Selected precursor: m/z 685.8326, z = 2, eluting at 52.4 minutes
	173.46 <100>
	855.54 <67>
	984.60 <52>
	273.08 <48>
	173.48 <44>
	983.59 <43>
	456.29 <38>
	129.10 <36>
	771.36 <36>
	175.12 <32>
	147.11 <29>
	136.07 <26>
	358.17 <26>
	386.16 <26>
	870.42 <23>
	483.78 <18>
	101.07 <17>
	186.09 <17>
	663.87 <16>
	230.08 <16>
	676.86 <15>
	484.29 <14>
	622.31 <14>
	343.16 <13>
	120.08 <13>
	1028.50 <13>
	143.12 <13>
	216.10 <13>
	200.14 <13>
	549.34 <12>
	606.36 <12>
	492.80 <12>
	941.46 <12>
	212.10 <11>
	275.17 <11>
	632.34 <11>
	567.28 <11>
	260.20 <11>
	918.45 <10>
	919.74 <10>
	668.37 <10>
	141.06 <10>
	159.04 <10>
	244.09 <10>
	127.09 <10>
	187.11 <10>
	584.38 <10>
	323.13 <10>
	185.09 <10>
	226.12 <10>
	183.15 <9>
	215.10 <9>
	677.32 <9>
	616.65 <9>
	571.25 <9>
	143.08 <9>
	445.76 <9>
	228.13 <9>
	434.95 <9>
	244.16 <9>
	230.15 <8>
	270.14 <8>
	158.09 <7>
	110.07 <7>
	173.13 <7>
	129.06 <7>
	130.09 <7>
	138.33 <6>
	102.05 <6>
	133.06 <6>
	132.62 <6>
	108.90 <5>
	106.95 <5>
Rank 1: VDQSAVGFEYAGK 0.99
PTMs: none | Molecular formula: C61H91N15O21 | Theoretical neutral mass: 1369.6514 Da | Matched intensity: 23% | Bond coverage: 8 of 12 | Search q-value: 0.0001 | Precursor neutral mass: 1369.651 Da | Order taken from the database: V1-D2, G7-F8, E9-Y10, A11-G12
Fragment matches: 147.11 y1; 275.17 y3; 567.28 y5; 771.36 y7; 870.42 y8; 941.46 y9; 1028.50 y10; 215.10 b2; 343.16 b3; 129.10 y1-H2O; 130.09 y1-NH3; 187.11 a2; 677.32 p-NH3++; 101.07 immonium Q; 102.05 immonium E; 120.08 immonium F; 136.07 immonium Y

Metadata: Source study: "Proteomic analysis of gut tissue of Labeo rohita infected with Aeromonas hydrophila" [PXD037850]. Species of origin: Labeo rohita. Conditions of this sample: material: intestine tissue; treatment: vehicle (PBS injection); time: 48 hours post infection. Protein cleavage by trypsin. Recorded with HCD fragmentation (instrument: Orbitrap Fusion).